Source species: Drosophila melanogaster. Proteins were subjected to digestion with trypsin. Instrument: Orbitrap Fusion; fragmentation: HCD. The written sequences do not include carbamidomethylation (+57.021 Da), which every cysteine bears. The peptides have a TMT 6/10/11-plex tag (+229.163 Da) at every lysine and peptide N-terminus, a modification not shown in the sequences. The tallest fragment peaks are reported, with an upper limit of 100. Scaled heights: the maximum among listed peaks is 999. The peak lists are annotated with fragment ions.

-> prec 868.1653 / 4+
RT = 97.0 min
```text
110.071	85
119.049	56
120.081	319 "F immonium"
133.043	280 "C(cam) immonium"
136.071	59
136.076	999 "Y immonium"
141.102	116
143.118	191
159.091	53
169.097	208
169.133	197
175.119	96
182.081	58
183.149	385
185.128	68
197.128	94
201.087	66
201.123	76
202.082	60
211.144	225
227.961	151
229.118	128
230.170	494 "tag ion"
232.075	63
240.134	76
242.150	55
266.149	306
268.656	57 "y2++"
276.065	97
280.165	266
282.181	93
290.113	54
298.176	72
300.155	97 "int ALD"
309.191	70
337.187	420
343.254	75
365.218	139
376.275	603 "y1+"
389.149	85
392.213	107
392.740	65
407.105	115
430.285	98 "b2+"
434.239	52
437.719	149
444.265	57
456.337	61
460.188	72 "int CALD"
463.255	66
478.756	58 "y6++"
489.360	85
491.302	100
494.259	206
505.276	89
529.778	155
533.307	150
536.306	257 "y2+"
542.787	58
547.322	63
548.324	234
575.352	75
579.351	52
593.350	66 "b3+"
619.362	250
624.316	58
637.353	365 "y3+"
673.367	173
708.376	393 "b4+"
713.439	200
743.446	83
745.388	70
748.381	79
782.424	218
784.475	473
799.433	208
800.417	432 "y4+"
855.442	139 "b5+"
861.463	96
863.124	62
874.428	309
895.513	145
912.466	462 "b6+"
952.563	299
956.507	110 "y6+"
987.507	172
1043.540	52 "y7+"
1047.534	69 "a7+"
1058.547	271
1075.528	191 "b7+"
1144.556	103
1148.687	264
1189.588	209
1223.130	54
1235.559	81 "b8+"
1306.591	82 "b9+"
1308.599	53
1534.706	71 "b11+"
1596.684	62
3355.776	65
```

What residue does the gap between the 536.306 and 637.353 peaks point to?
Observed 101.047, residue mass 101.048, matched to threonine (T).

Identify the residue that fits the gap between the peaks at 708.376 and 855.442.
Peak-to-peak difference 147.066; matches phenylalanine (F), residue mass 147.068.

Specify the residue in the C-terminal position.
Lysine, symbol K.

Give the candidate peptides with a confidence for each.
SIYDFGYCALDLTNSYAENSGVYTCK
Match probability: 99%
Alternatives: none found

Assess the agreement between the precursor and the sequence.
The m/z should be 868.1638 in theory, so the error is +1.8 ppm.

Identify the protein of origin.
Titin (sls, Q9I7U4), residues 2804 to 2829.

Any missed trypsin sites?
None were missed.

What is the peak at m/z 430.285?
It is b2+ at m/z 430.285: the first 2 residues (SI), charge 1+.